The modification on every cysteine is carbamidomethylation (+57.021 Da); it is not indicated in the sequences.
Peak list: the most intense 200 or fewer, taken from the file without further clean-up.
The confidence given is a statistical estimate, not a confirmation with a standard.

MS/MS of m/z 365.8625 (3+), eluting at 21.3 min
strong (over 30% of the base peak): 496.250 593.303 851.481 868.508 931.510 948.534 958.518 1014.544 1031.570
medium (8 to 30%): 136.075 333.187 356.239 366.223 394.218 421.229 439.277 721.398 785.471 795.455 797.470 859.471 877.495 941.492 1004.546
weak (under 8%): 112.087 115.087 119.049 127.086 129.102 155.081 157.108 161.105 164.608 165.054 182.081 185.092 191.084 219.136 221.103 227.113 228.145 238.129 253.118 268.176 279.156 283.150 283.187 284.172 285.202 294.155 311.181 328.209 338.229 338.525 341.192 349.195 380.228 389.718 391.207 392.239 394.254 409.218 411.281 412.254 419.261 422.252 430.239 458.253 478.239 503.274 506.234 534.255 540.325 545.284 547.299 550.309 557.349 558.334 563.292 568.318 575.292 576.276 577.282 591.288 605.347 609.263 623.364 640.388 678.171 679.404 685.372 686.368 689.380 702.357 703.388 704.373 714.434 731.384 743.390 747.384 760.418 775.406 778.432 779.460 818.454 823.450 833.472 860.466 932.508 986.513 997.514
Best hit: M(ox)ARKPSRAY (confident)
Mods: oxidation on M1
Formula: C46H78N16O13S
Monoisotopic mass: 1094.5655 Da
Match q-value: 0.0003
Neutral mass: 1094.566 Da
Residues the ladder does not order: none
Identified fragments: 112.087 is immonium R-NH3, 136.075 is immonium Y, 155.081 is b2-CH4SO, 182.081 is y1, 191.084 is a2, 253.118 is y2, 311.181 is b3-CH4SO, 341.192 is int. PSR, 356.239 is int. ARK, 391.207 is y3-H2O, 409.218 is y3, 439.277 is b4-CH4SO, 478.239 is y4-H2O, 496.250 is y4, 503.274 is b4, 575.292 is y5-H2O, 576.276 is y5-NH3, 577.282 is y5-NH3 iso1, 593.303 is y5, 623.364 is b6-CH4SO, 703.388 is y6-H2O, 704.373 is y6-NH3, 721.398 is y6, 779.460 is b7-CH4SO, 877.495 is y7, 931.510 is y8-NH3, 932.508 is y8-NH3 iso1, 948.534 is y8

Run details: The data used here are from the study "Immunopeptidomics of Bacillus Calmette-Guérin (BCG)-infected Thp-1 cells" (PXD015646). Experimental condition: organism: Homo sapiens infected with Mycobacterium bovis BCG; strain: THP-1; material: macrophage-like cells (PMA-differentiated); treatment: infection with BCG-GFP; extract: HLA class I-bound peptides (W6/32 immunoprecipitation); fraction: pooled odd HPLC fractions. No protease was added before measurement. Acquisition was done on Orbitrap Fusion Lumos.